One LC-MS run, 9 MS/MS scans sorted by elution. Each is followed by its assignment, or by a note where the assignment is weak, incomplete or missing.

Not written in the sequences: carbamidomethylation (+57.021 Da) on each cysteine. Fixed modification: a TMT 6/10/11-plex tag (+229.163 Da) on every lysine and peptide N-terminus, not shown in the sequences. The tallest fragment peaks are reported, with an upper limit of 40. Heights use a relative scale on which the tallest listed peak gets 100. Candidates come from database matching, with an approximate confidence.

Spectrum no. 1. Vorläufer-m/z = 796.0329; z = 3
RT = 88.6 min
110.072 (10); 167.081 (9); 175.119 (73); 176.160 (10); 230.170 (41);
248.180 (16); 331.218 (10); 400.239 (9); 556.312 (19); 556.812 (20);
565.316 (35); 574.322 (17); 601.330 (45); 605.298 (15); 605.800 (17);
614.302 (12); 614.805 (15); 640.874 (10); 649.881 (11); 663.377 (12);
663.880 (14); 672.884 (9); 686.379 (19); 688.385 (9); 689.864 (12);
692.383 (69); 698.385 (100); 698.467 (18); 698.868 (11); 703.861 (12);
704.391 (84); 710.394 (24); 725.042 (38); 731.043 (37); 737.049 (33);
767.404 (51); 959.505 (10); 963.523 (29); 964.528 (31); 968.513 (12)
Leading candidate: TS(ph)SKESS(ph)PVPS(ph)PTLDR, very weak, 35%; or TSSKES(ph)S(ph)PVPS(ph)PTLDR, very weak, 15%; or TSS(ph)KESS(ph)PVPS(ph)PTLDR, very weak, 15%; or TS(ph)SKES(ph)SPVPS(ph)PTLDR, very weak, 10%
The doubt is over which residue is modified.
Ion assignments, assuming the first: y1 +R at 175.12, y5 at 601.33, b1 +T at 331.22, y7-H3PO4 at 767.40, y9-H3PO4 at 963.52, b2-H3PO4 at 400.24, b7-H3PO4^2+ at 614.30, cleaved tag at 230.17, b7-H3PO4^2+ 13C at 614.81, y9-H3PO4 13C at 964.53

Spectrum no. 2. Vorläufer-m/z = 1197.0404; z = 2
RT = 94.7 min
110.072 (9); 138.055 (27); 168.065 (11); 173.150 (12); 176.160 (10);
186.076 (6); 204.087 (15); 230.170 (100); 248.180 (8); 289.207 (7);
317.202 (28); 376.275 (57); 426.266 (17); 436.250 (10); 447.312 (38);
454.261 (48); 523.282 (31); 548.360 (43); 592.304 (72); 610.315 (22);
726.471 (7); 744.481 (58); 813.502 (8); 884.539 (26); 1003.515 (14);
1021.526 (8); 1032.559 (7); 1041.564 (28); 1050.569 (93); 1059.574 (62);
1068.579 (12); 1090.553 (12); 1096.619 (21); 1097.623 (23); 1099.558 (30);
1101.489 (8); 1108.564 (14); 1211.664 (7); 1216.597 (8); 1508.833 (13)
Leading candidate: SHSS(ph)PS(ph)LNPDAS(ph)PVTAK, weak, 60%; or SHS(ph)SPS(ph)LNPDAS(ph)PVTAK, very weak, 30%
The doubt is over which residue is modified.
Protein's organism: Mus musculus
Ion assignments, assuming the first: y1 +K at 376.28, y2 +A at 447.31, y3 +T at 548.36, y5 +PV at 744.48, b1 +S at 317.20, b2 +H at 454.26, y5-H2O at 726.47, y6-H3PO4 at 813.50, y7-H3PO4 at 884.54, y9-H3PO4 at 1096.62, b2-H2O at 436.25, b3-H2O at 523.28, b4-H3PO4 at 610.32, b8-H3PO4 at 1101.49, a1 at 289.21, a2 at 426.27, H immonium at 110.07, cleaved tag at 230.17, y9-H3PO4 13C at 1097.62

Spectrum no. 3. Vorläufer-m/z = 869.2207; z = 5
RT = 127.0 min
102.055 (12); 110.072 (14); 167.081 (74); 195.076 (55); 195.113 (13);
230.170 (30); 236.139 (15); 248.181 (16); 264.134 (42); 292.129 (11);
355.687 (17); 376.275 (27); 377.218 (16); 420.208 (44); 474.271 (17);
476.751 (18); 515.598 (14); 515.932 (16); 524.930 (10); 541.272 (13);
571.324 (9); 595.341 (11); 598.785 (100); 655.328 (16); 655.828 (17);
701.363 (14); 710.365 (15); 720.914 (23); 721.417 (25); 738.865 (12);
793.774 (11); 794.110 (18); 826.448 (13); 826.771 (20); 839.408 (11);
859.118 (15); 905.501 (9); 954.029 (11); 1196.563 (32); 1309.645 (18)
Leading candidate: EVHDELEDLPS(ph)PPPPLS(ph)PPPTTS(ph)PHKQTEDK, weak, 45%; or EVHDELEDLPS(ph)PPPPLS(ph)PPPTT(ph)SPHKQTEDK, very weak, 5%; or EVHDELEDLPS(ph)PPPPLS(ph)PPPT(ph)TSPHKQTEDK, very weak, 5%; or EVHDELEDLPS(ph)PPPPLSPPPT(ph)TS(ph)PHKQTEDK, very weak, 5%
The doubt is over which residue is modified.
Ion assignments, assuming the first: y1 +K at 376.28, y8^2+ at 720.91, b3 +EVH at 595.34, b4 +D at 710.37, b4^2+ at 355.69, b5 +E at 839.41, b5^2+ at 420.21, b6^2+ +L at 476.75, b7^2+ +E at 541.27, b8 +D at 1196.56, b8^2+ at 598.79, b9 +L at 1309.65, b9^2+ at 655.33, y2-NH3 at 474.27, int PP at 195.11, E immonium at 102.06, H immonium at 110.07, cleaved tag at 230.17, b9^2+ 13C at 655.83, y8^2+ 13C at 721.42

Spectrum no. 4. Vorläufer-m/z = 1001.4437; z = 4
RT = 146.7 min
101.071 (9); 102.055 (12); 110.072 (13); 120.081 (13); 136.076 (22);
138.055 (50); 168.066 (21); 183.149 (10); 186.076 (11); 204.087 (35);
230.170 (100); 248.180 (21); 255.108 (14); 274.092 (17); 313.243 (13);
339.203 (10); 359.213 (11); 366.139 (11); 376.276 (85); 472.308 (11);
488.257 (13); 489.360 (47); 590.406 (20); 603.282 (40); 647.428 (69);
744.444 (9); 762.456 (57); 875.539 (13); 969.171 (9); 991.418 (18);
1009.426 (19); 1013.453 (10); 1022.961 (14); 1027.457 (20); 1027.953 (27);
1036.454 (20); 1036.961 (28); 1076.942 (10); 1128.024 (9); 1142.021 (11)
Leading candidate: EEDGS(ph)FDYSDEDNKPLQGS(ph)QTS(ph)LDGTIK, very weak, 20%; or EEDGS(ph)FDYSDEDNKPLQGS(ph)QT(ph)SLDGTIK, very weak, 10%; or EEDGSFDYS(ph)DEDNKPLQGS(ph)QTS(ph)LDGTIK, very weak, 10%; or EEDGS(ph)FDYSDEDNKPLQGSQT(ph)S(ph)LDGTIK, very weak, 10%
The doubt is over which residue is modified.
Ion assignments, assuming the first: y1 +K at 376.28, y2 +I at 489.36, y3 +T at 590.41, y4 +G at 647.43, y5 +D at 762.46, y6 +L at 875.54, b1 +E at 359.21, b2 +E at 488.26, b3 +D at 603.28, y5-H2O at 744.44, b7-H3PO4 at 991.42, b14-H3PO4^2+ at 1036.45, b14-NH3^2+ at 1076.94, int PLQ at 339.20, int NK at 472.31, Q immonium at 101.07, E immonium at 102.06, F immonium at 120.08, Y immonium at 136.08, cleaved tag at 230.17, b14-H3PO4^2+ 13C at 1036.96

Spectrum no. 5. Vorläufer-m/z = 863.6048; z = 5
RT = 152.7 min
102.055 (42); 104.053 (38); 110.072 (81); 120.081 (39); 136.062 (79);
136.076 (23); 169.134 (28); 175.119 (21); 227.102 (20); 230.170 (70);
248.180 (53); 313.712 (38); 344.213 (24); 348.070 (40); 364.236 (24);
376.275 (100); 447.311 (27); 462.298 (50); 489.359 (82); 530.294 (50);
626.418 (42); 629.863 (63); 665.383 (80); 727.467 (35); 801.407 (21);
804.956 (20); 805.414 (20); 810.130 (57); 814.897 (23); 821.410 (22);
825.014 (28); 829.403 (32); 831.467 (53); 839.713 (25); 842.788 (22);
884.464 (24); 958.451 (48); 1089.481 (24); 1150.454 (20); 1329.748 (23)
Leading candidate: NWPSDEMPDFPKSDDS(ph)KSS(ph)S(ph)PEPVTHLK, very weak, 10%; or NWPSDEMPDFPKS(ph)DDSKSS(ph)S(ph)PEPVTHLK, very weak, 10%; or NWPSDEMPDFPKS(ph)DDS(ph)KSSS(ph)PEPVTHLK, very weak, 10%; or NWPSDEMPDFPKSDDSKS(ph)S(ph)S(ph)PEPVTHLK, very weak, 10%
The doubt is over which residue is modified.
Ion assignments, assuming the first: y1 +K at 376.28, y2 +L at 489.36, y3 +H at 626.42, y3^2+ at 313.71, y4 +T at 727.47, y4^2+ at 364.24, y6^2+ +PV at 462.30, b1 +N at 344.21, b2 +W at 530.29, b5 +PSD at 829.40, b6 +E at 958.45, b7 +M at 1089.48, a5 at 801.41, int PE at 227.10, E immonium at 102.06, M immonium at 104.05, H immonium at 110.07, F immonium at 120.08, cleaved tag at 230.17

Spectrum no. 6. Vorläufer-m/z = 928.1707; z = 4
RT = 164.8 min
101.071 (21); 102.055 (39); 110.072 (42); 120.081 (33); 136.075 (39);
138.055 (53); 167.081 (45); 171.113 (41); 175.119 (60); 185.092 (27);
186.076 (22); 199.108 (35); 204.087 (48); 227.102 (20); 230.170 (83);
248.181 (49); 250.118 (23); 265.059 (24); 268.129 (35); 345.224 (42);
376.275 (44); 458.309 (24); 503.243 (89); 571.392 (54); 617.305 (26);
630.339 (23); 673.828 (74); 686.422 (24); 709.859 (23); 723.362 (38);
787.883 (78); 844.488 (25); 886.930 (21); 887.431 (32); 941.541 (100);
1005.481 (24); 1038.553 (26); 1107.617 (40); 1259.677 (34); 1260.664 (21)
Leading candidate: RDTSSNDINGGVEPTPSTVS(ph)T(ph)PS(ph)PSADLLGLR, very weak, 30%; or RDTSSNDINGGVEPTPS(ph)TVST(ph)PS(ph)PSADLLGLR, very weak, 15%; or RDTSSNDINGGVEPTPST(ph)VST(ph)PS(ph)PSADLLGLR, very weak, 15%; or RDTSSNDINGGVEPTPS(ph)TVS(ph)TPS(ph)PSADLLGLR, very weak, 5%
The doubt is over which residue is modified.
Ion assignments, assuming the first: y1 +R at 175.12, y3 +GL at 345.22, y4 +L at 458.31, y5 +L at 571.39, y6 +D at 686.42, y8 +SA at 844.49, y9 +P at 941.54, b7 at 1005.48, b7^2+ at 503.24, b11^2+ at 673.83, b12^2+ +V at 723.36, b13^2+ +E at 787.88, b15^2+ +PT at 886.93, y11-H3PO4 at 1107.62, int PS-H2O at 167.08, int LG at 171.11, int PS at 185.09, int PT at 199.11, int EP at 227.10, int PS(ph) at 265.06, E immonium at 102.06, cleaved tag at 230.17, b15^2+ 13C at 887.43

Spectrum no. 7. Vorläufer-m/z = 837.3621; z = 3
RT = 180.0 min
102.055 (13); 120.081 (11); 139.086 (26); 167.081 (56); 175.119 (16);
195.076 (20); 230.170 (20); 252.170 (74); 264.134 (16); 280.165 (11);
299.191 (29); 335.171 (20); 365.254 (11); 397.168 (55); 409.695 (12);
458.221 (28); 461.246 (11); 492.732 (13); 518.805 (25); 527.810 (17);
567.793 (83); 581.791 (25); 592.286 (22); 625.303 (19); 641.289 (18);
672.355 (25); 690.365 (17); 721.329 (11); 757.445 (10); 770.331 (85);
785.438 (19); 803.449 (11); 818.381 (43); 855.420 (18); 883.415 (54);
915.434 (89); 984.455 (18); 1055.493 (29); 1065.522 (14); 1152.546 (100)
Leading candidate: S(ph)PFEIIS(ph)PPAS(ph)PPEMTGQR, very strong, 99%
Protein's organism: Mus musculus
Ion assignments: y1 +R at 175.12, y4 +TGQ at 461.25, y5 +M at 592.29, y6 +E at 721.33, y7 +P at 818.38, y7^2+ at 409.70, y8 +P at 915.43, y8^2+ at 458.22, b1 +S(ph) at 397.17, b3 +PF at 641.29, b4 +E at 770.33, b5 +I at 883.42, y9-H3PO4 at 984.46, y9-H3PO4^2+ at 492.73, y10-H3PO4 at 1055.49, y11-H3PO4 at 1152.55, y12-H3PO4^2+ at 625.30, b4-H3PO4 at 672.36, b5-H3PO4 at 785.44, b7-H3PO4 at 1065.52, a5 at 855.42, E immonium at 102.06, F immonium at 120.08, cleaved tag at 230.17

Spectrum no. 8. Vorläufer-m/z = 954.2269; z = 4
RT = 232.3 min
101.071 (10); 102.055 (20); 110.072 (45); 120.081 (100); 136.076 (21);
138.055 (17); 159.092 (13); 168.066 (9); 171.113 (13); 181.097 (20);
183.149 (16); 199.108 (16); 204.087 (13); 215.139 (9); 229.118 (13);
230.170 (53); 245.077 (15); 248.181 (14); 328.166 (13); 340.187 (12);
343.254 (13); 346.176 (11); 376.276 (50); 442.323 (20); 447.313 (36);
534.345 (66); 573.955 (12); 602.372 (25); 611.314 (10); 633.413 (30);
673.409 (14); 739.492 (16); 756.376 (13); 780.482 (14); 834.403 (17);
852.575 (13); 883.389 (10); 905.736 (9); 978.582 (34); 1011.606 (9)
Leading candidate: IVPSLLFNLQHVEEAES(ph)RS(ph)PS(ph)PLQAPEK, moderate, 65%
Ion assignments: y1 +K at 376.28, y3 +PE at 602.37, y4 +A at 673.41, y7 +PLQ at 1011.61, y12^2+ at 883.39, b1 +I at 343.25, b2 +V at 442.32, b5 +PSL at 739.49, b6 +L at 852.58, Q immonium at 101.07, E immonium at 102.06, H immonium at 110.07, F immonium at 120.08, cleaved tag at 230.17

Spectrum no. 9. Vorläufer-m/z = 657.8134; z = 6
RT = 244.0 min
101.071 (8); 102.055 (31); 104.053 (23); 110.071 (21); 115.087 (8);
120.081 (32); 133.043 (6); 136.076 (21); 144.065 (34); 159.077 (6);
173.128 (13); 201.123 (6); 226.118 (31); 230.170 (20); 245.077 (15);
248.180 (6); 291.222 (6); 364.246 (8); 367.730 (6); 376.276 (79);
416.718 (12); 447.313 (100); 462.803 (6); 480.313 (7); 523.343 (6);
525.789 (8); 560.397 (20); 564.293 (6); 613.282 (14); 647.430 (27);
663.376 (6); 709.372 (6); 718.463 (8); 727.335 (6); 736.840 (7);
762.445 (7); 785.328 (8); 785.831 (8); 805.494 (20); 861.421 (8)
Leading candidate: HLS(ph)NVS(ph)STGS(ph)IDMVDSPQLATLADEVSASLAK, very weak, 15%; or HLS(ph)NVS(ph)S(ph)TGSIDMVDSPQLATLADEVSASLAK, very weak, 10%; or HLS(ph)NVSS(ph)TGS(ph)IDMVDSPQLATLADEVSASLAK, very weak, 10%; or HLS(ph)NVS(ph)ST(ph)GSIDMVDSPQLATLADEVSASLAK, very weak, 5%
The doubt is over which residue is modified.
Ion assignments, assuming the first: y1 +K at 376.28, y2 +A at 447.31, y3 +L at 560.40, y4 +S at 647.43, y5 +A at 718.46, y6 +S at 805.49, b2 +HL at 480.31, b4-H3PO4 at 663.38, b5-H3PO4 at 762.45, b12-H3PO4^2+ at 785.33, int TG at 159.08, int SL-CO at 173.13, int SL at 201.12, int PQ at 226.12, int DE at 245.08, Q immonium at 101.07, E immonium at 102.06, M immonium at 104.05, H immonium at 110.07, cleaved tag at 230.17, b12-H3PO4^2+ 13C at 785.83

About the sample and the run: Species of origin: Mus musculus. Cleaved with trypsin. Peptides were fragmented with HCD.